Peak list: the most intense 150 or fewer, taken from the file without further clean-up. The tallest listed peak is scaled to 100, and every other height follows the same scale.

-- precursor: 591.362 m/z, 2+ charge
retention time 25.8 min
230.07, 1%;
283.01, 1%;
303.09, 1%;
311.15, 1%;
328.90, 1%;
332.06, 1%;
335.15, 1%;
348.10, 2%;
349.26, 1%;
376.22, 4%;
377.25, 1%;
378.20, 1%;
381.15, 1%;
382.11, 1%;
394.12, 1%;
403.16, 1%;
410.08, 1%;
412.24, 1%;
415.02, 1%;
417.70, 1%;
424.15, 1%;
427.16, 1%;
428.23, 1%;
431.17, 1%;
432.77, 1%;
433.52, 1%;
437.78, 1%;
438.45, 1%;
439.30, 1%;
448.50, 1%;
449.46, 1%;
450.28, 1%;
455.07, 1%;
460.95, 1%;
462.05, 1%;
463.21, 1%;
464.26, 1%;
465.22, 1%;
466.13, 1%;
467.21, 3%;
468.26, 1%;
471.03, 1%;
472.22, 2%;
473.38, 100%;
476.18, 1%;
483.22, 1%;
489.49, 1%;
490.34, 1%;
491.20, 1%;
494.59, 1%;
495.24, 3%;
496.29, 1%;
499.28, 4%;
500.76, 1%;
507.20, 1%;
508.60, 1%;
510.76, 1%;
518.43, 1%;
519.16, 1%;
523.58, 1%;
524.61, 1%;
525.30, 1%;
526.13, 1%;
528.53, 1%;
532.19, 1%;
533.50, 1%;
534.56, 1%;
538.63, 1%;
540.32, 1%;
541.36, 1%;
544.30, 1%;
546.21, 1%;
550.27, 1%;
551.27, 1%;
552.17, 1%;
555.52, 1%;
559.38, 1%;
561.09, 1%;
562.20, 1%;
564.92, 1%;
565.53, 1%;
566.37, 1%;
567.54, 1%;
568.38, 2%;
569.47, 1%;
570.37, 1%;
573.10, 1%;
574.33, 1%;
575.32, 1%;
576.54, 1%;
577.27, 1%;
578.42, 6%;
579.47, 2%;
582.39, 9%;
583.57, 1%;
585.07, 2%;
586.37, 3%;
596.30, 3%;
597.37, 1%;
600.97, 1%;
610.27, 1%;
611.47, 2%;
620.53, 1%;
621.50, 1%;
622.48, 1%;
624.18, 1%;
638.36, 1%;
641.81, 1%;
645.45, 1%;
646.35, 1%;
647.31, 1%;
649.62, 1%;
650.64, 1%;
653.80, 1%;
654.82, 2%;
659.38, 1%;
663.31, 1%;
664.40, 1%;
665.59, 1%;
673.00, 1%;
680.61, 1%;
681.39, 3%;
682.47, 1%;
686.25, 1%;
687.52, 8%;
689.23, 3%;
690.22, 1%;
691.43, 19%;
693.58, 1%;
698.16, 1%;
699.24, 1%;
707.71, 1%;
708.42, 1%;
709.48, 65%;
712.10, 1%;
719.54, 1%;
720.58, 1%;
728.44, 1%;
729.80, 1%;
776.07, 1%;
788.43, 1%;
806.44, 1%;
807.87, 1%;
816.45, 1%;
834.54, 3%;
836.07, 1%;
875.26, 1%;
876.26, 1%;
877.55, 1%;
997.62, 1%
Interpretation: IAYFTLPK[TMT6plex]
How sure: near certain
Lower-ranked matches: none
Mods: a TMT 6/10/11-plex tag on K8
Formula: C56[13C]4H93N10[15N]O13
Theoretical neutral mass: 1180.7059 Da
Explained intensity: 82%
Cleavages seen: 6 of 7
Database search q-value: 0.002
Taxon: Homo sapiens
Observed mass: 1180.709 Da
Residues whose order the peaks leave open: I1-A2
Ions assigned: 376.22 is y_1, 377.25 is y_1 isotope, 467.21 is a_4, 473.38 is y_2, 495.24 is b_4, 496.29 is b_4 isotope, 499.28 is y_6 2+, 578.42 is b_5-H2O, 579.47 is b_5-H2O isotope, 582.39 is precursor-H2O 2+, 586.37 is y_3, 596.30 is b_5, 597.37 is b_5 isotope, 681.39 is a_6, 687.52 is y_4, 691.43 is b_6-H2O, 709.48 is b_6, 834.54 is y_5

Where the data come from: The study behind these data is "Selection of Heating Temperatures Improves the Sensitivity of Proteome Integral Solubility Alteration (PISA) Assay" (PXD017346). Organism of origin: Homo sapiens. The proteins underwent trypsin digestion. Run on Orbitrap Fusion, fragmented with CID. Expect fragment mass errors of up to 0.5 m/z.